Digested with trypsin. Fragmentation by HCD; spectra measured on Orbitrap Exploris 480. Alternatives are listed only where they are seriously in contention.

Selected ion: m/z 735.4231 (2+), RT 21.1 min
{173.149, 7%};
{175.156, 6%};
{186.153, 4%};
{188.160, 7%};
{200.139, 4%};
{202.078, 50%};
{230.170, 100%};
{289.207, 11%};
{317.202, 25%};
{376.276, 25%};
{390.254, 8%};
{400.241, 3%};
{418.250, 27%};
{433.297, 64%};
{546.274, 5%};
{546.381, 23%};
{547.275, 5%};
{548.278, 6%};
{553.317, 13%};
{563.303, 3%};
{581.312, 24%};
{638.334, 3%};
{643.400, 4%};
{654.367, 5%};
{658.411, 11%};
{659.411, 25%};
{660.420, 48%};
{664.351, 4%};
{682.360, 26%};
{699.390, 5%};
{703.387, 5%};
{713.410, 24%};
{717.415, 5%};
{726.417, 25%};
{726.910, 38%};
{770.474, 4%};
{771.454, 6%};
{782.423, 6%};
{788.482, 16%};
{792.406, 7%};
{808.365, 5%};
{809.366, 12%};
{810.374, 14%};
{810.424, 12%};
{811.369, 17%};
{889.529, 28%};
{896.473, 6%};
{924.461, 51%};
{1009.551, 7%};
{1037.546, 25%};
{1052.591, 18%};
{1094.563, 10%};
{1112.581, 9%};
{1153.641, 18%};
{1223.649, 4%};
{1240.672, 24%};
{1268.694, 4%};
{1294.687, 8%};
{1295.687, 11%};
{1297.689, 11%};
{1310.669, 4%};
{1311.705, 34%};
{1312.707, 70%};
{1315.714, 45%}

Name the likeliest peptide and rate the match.
[TMT6plex]-STYTQNIGK[TMT6plex]
Match confidence: 99%

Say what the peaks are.
tag ion (230.170) | a1 (289.207) | b1 (317.202) | y1 (376.276) | a2 (390.254) | b2-18 (400.241) | b2 (418.250) | y2 (433.297) | y3 (546.381) | a3 (553.317) | b3-18 (563.303) | b3 (581.312) | y4-17 (643.400) | a4 (654.367) | y4 (660.420) | b4-18 (664.351) | b4 (682.360) | p-18^2 (726.417) | p-17^2 (726.910) | y5-17 (771.454) | a5 (782.423) | y5 (788.482) | b5-18 (792.406) | b5 (810.424) | y6 (889.529) | a6 (896.473) | b6 (924.461) | a7 (1009.551) | b7 (1037.546) | y7 (1052.591) | b8 (1094.563) | y8 (1153.641)

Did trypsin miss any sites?
None present.

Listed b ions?
b1, b2, b3, b4, b5, b6, b7 and b8.

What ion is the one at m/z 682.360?
The peak at m/z 682.360 comes from b4, that is, the first 4 residues (STYT), charge 1+.